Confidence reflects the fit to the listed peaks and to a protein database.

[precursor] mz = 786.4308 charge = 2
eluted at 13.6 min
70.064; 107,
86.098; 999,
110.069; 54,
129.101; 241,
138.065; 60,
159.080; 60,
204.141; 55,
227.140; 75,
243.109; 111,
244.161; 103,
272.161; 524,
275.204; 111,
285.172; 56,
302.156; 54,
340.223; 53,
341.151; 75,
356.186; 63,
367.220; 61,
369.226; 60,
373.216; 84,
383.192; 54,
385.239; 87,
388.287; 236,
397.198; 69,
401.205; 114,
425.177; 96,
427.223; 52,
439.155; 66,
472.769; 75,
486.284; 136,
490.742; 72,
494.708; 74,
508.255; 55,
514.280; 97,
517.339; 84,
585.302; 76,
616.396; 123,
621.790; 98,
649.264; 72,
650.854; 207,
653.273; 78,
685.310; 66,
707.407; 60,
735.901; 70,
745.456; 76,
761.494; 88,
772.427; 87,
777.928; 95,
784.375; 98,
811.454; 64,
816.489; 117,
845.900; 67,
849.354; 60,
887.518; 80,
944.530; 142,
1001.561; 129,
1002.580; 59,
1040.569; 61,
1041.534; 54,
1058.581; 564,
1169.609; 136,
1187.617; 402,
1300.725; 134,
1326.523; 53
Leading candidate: TGLLEGGGAAEVELKK (0.99)
Modified residues: none; Formula: C68H118N18O24; Theoretical neutral mass: 1570.8566 Da; Share of listed intensity explained: 71%; From protein: Pyruvate kinase (LOC552007, A0A7M7LRZ9); Protein positions: 164-179; Taxon: Apis mellifera; Neutral mass: 1570.847 Da
Peaks accounted for: 86.098 is imm L/I; 129.101 is y1-H2O; 159.080 is b2; 243.109 is GGGA internal; 244.161 is a3; 272.161 is b3; 275.204 is y2; 367.220 is b4-H2O; 385.239 is b4; 388.287 is y3; 472.769 is y9(2+); 486.284 is a5; 514.280 is b5; 517.339 is y4; 585.302 is y12-H2O(2+); 616.396 is y5; 650.854 is y13(2+); 707.407 is y14(2+); 735.901 is y15(2+); 745.456 is y6; 777.928 is p-NH3(2+); 816.489 is y7; 887.518 is y8; 944.530 is y9; 1001.561 is y10; 1002.580 is y10+i; 1040.569 is y11-H2O; 1041.534 is y11-NH3; 1058.581 is y11; 1169.609 is y12-H2O; 1187.617 is y12; 1300.725 is y13

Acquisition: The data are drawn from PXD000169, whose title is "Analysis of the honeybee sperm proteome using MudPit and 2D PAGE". Sample organism: Apis mellifera. Recorded for this sample: material: sperm; time: adult male, 2-3 weeks after emergence; method: MudPIT, strong cation exchange then C18, Agilent QTOF. The peptides come from proteins digested with trypsin.